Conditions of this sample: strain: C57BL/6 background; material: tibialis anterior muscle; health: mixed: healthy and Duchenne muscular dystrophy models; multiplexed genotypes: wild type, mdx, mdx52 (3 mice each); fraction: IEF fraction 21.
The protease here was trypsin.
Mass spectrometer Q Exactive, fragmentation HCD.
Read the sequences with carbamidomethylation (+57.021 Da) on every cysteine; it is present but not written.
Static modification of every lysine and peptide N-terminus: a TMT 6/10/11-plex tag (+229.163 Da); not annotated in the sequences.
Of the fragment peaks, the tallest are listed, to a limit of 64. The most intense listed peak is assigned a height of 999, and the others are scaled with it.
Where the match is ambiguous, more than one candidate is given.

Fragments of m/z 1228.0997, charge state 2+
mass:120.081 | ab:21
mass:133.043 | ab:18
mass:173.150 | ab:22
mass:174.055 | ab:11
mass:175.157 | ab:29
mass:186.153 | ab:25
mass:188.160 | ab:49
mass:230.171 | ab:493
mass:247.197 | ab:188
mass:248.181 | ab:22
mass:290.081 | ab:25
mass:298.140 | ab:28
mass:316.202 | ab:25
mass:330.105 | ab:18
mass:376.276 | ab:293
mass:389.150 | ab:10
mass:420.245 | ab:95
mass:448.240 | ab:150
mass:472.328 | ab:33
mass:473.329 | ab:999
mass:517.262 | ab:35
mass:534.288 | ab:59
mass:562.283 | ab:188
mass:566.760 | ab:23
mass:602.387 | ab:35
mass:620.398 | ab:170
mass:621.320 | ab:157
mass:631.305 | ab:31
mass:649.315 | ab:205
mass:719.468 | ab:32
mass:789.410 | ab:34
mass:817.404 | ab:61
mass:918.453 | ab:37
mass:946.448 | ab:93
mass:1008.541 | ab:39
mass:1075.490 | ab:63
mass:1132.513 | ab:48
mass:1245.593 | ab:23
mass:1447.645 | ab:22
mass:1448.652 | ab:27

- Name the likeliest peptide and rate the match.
  W[+31.9898]NSPAEEGLSDCEVFPK - 90%

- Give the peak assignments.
  * 473.329 = y2
* 230.171 = intact tag
* 376.276 = y1
* 649.315 = b3
* 562.283 = b2
* 620.398 = y3
* 621.320 = a3
* 448.240 = b1
* 420.245 = a1
* 946.448 = b6
* 1075.490 = b7
* 817.404 = b5
* 534.288 = a2
* 1132.513 = b8
* 1008.541 = y6
* 918.453 = a6
* 602.387 = y3-H2O
* 789.410 = a5
* 719.468 = y4
* 631.305 = b3-H2O
* 298.140 = int(PAE)
* 1448.652 = b11 13C
* 290.081 = int(CE)
* 1245.593 = b9
* 1447.645 = b11
* 120.081 = F immonium
* 133.043 = C(cam) immonium
* 389.150 = int(CEV)

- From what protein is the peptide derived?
  Heat shock 70 kDa protein 4 (Hspa4, Q61316), residues 406 to 422.

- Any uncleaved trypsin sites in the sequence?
  It has none.

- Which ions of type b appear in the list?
  b1, b2, b3, b5, b6, b7, b8, b9 and b11.

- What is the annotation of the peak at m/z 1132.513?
  You are looking at b8 at m/z 1132.513, which corresponds to the first 8 residues (WNSPAEEG), charge 1+.